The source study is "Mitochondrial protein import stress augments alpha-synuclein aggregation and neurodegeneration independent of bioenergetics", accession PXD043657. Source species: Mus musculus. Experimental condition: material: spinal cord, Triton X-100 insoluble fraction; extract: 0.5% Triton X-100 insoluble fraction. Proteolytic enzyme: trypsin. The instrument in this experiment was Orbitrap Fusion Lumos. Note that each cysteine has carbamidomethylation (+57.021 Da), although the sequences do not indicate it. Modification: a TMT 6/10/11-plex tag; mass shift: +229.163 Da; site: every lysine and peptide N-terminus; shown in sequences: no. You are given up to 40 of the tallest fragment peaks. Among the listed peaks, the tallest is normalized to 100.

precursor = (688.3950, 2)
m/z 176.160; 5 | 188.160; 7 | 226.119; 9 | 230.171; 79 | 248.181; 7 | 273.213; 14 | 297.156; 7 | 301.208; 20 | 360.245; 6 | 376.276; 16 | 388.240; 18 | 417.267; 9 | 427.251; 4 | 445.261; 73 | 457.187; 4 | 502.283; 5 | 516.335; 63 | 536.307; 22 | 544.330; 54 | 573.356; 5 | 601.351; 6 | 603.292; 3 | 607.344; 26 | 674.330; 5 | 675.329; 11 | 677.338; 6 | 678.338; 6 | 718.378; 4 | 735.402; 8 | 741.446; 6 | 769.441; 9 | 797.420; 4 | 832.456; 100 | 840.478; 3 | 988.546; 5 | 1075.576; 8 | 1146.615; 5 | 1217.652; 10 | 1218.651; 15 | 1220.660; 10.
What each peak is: 376.276 [y1]; 536.307 [y2]; 607.344 [y3]; 735.402 [y4]; 832.456 [y5]; 988.546 [y7]; 1075.576 [y8]; 301.208 [b1]; 388.240 [b2]; 445.261 [b3]; 544.330 [b4]; 769.441 [b6]; 840.478 [b7]; 718.378 [y4-NH3]; 427.251 [b3-H2O]; 273.213 [a1]; 360.245 [a2]; 417.267 [a3]; 516.335 [a4]; 741.446 [a6]; 226.119 [int. PQ]; 297.156 [int. PQA]; 457.187 [int. PQAC]; 230.171 [intact tag]
Interpretation: ASGVPQACK (near certain, 99%)
Calculated monoisotopic mass: 1374.7695 Da
Backbone bonds with an ion: 8 of 8
Source protein: Interferon-induced transmembrane protein 10 (Ifitm10, Q8BR26)
Position in protein: 91-99
Precursor neutral mass: 1374.775 Da
Order not shown by the fragments: none